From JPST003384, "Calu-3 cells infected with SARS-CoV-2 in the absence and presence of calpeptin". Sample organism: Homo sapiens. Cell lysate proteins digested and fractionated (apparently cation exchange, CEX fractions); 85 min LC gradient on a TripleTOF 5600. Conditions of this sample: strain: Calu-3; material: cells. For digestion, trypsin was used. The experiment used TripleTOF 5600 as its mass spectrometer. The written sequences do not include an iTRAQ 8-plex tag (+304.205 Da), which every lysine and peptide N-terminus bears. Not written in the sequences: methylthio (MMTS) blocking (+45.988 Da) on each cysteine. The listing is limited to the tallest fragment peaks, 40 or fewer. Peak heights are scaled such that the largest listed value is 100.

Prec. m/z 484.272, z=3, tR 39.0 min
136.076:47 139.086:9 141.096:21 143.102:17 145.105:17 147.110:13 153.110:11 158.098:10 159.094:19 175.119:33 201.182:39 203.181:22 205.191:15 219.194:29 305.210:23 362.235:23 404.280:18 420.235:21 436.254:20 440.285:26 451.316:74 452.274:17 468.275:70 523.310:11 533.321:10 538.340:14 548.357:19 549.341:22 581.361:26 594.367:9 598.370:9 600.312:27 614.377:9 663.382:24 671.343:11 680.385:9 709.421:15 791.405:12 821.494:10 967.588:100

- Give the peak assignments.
  136.076,imm Y
305.210,cleaved tag
440.285,a1
451.316,y1
468.275,b1
581.361,b2
600.312,y2
671.343,y3
709.421,b3

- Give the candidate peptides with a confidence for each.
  {"YIQAACK": "99%"}

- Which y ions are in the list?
  y1, y2 and y3.

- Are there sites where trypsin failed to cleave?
  Missed sites: 0.

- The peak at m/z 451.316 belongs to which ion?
  The peak at m/z 451.316 is the ion y1, which here means the last residue (K), charge 1+.

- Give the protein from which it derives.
  Clathrin heavy chain 2 (CLTCL1, P53675), residues 731 to 737 (other genes whose proteins hold it: 1).